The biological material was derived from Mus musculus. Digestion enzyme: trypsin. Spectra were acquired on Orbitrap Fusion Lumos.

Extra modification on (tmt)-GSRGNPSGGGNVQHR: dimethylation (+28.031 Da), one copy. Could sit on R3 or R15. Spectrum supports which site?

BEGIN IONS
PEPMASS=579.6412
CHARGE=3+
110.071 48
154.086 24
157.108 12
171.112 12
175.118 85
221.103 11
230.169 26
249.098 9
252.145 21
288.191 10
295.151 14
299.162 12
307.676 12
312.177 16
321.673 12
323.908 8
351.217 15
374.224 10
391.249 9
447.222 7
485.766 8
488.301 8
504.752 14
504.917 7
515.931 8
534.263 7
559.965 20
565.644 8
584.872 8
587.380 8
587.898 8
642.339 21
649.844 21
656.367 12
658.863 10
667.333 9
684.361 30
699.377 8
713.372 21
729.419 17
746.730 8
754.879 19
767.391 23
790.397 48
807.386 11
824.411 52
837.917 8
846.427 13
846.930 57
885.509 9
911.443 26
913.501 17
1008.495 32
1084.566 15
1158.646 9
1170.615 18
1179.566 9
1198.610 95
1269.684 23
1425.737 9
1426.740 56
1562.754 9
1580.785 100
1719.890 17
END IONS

Ion evidence (y1 at 175.118, y8 at 824.411 and b11 at 1198.610) fits R3, not R15. The residue carrying it is R3: (tmt)-GSR(me2)GNPSGGGNVQHR.

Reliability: 90%
Explained peaks: {"110.07": "H immonium", "157.11": "y1-18", "175.12": "y1", "230.17": "whole tag", "295.15": "y2-17", "312.18": "y2", "374.22": "b2", "447.22": "y9-18^2+", "485.77": "b8^2+", "504.75": "y10^2+", "713.37": "b13^2+", "729.42": "b5", "767.39": "y7", "807.39": "y8-17", "824.41": "y8", "885.51": "a7", "911.44": "y9", "913.50": "b7", "1008.50": "y10", "1084.57": "b10", "1170.62": "a11", "1179.57": "y12", "1198.61": "b11", "1425.74": "b13"}